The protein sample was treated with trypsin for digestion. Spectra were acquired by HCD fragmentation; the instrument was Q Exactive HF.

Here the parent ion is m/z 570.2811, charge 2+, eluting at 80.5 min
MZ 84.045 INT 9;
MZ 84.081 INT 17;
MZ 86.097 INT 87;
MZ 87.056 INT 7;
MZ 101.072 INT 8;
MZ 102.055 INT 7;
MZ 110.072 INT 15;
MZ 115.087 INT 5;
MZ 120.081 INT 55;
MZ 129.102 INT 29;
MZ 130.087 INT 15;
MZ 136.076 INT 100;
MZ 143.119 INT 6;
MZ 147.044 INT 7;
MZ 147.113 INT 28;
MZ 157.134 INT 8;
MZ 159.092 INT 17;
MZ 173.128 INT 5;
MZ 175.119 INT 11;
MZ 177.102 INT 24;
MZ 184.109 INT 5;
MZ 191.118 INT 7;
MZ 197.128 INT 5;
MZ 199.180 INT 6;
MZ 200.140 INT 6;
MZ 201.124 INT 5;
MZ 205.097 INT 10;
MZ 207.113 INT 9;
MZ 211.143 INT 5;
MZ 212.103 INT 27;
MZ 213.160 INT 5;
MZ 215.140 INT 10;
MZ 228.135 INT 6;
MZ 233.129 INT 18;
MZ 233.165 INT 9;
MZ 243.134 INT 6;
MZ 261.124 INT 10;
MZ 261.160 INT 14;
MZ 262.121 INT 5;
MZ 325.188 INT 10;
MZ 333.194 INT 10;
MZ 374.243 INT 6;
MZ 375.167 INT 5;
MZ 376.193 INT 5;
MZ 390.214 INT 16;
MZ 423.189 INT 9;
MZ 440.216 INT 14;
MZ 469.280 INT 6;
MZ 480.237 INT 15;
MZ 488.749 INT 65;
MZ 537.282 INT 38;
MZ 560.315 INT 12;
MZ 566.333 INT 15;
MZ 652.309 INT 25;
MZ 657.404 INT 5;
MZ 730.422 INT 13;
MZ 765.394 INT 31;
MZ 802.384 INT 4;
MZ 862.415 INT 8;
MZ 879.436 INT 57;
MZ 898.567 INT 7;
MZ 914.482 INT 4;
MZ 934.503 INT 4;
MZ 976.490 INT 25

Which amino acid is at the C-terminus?
Lysine (K).

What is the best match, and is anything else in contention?
- YPNLDFGWK (high)

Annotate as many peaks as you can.
mz,ion
136.076,Y immonium
86.097,L/I immonium
488.749,y8(2+)
879.436,y7
120.081,F immonium
537.282,y4
765.394,y6
129.102,y1-18
147.113,y1
212.103,int PN
976.490,y8
652.309,y5
177.102,int FG-28
233.129,a2
159.092,W immonium
84.081,K-17 immonium
390.214,y3
480.237,y8-17(2+)
130.087,y1-17
440.216,int PNLD
333.194,y2
325.188,int PNL
205.097,int FG
261.124,b2
862.415,y7-17
87.056,N immonium
228.135,int NL
200.140,int NL-28
184.109,int PN-28
375.167,b3

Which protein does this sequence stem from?
Endoribonuclease Dicer (DICER1, Q9UPY3), residues 1091 to 1099.

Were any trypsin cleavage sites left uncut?
Count: 0.